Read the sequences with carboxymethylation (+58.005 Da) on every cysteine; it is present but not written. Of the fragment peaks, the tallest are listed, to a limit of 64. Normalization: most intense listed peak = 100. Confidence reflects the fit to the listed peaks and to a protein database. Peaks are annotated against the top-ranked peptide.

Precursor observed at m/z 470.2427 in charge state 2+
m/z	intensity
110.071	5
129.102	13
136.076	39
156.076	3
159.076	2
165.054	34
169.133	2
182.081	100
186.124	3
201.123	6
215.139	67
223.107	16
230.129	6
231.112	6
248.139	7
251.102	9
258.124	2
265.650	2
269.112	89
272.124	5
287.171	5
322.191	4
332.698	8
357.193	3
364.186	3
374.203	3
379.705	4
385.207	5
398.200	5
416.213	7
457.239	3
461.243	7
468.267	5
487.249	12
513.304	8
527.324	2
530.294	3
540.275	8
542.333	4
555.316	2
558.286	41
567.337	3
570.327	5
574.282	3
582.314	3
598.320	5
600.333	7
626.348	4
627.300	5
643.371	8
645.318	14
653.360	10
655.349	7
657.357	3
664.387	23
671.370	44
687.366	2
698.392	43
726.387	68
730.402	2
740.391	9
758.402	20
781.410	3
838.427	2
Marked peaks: y1 +Y = 182.081, y2 +S = 269.112, y7 = 781.410, y8 +G = 838.427, b2 +TG = 159.076, b3 +K = 287.171, b4 +E = 416.213, b5 +A = 487.249, b6 +A = 558.286, b7 +L = 671.370, b8 +S = 758.402, b8^2 = 379.705, y2-H2O = 251.102, y3-H2O = 364.186, b4-H2O = 398.200, b6-H2O = 540.275, b7-H2O = 653.360, b8-H2O = 740.391, a6 = 530.294, a7 = 643.371, internal GK = 186.124, internal LS = 201.123, internal EAA = 272.124, internal EAAL = 385.207, immonium Y = 136.076
Peptide call: TGKEAALSY
Est. probability: 0.99
Modified residues: none | Formula: C41H66N10O15 | Calculated mass: 938.4709 Da | Precursor mass error: -0.1 ppm | Matched intensity: 52% | Bonds covered: 8 of 8 | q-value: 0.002 | From protein: Phospholipase A2, membrane associated (PLA2G2A, P14555) | Protein positions: 33-41 | Taxon: Homo sapiens | Termini: one end was not made by the enzyme

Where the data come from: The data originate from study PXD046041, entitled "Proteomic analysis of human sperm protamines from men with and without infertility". Derived from Homo sapiens. The sample: material: sperm; extract: acid-extracted protamines, gel bands of protamine 1 and 2. Peptides were generated by digestion with chymotrypsin. Spectrometer: Orbitrap Fusion Lumos.